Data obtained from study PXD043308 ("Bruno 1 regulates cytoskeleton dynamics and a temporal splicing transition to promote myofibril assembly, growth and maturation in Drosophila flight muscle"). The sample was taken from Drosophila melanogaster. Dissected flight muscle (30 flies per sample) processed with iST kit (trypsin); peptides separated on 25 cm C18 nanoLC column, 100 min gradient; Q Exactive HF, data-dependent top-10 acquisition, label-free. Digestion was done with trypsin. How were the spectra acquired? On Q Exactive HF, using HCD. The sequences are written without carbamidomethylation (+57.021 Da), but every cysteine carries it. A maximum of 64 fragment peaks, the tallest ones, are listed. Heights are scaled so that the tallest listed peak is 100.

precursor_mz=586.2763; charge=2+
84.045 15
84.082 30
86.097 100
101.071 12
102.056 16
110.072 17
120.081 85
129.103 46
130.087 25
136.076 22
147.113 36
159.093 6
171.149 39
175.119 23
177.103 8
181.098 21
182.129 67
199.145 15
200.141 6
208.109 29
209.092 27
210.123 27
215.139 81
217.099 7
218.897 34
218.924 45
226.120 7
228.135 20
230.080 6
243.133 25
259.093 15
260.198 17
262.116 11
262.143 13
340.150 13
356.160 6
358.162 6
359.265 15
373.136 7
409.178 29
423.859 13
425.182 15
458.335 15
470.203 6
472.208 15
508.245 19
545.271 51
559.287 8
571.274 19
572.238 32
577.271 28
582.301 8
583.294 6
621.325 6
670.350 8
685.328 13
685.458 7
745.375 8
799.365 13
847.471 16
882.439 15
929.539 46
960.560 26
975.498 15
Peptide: QPFNLYM[+15.9949]DK [0.99]
Modifications: oxidation on M7
Calculated mass: 1170.5379 Da
Intensity explained: 44%
Backbone bonds with an ion: 7 of 8
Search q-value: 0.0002
Protein match: Large ribosomal subunit protein mL38 (mRpL38, Q9VY48)
Position in protein: 347-355
Organism: Drosophila melanogaster
Observed mass: 1170.538 Da
Residues the ladder does not order: Q1-P2
Matched peaks: 147.113 -> y1; 262.143 -> y2; 409.178 -> y3; 572.238 -> y4; 685.328 -> y5; 799.365 -> y6; 226.120 -> b2; 129.103 -> y1-H2O; 130.087 -> y1-NH3; 508.245 -> y4-CH4SO; 621.325 -> y5-CH4SO; 882.439 -> y7-CH4SO; 208.109 -> b2-H2O; 209.092 -> b2-NH3; 356.160 -> b3-NH3; 470.203 -> b4-NH3; 582.301 -> b5-H2O; 583.294 -> b5-NH3; 745.375 -> b6-H2O; 101.071 -> a1; 577.271 -> precursor-H2O^2; 84.045 -> immonium Q-NH3; 84.082 -> immonium K-NH3; 86.097 -> immonium L/I; 120.081 -> immonium F; 136.076 -> immonium Y
Probable second peptide in the scan: LEDEQVVVLK (2+), giving 243.133 -> b2; 260.198 -> y2; 358.162 -> b3; 359.265 -> y3; 458.335 -> y4; 929.539 -> y8